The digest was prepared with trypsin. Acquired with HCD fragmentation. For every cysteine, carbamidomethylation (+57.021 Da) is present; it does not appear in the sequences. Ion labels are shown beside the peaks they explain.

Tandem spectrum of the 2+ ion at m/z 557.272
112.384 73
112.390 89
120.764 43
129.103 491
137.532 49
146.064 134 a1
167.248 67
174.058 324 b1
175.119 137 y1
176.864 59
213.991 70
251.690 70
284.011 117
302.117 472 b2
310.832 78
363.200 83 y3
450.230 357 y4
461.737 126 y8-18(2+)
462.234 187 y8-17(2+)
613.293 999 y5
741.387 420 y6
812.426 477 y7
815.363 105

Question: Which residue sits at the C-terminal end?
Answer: Arginine [R].

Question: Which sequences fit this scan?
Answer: [+42.0106]-MQAKYSSTR, 99%

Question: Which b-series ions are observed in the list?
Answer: b1 and b2.

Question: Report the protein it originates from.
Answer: C-type lectin domain family 1 member A (CLEC1A, Q8NC01), residues 1 to 9.

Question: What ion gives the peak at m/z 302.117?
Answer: The identity of the m/z 302.117 peak is b2: the first 2 residues (MQ), charge 1+.

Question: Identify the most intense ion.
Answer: What appears at m/z 613.293 is y5, namely the last 5 residues (YSSTR), charge 1+.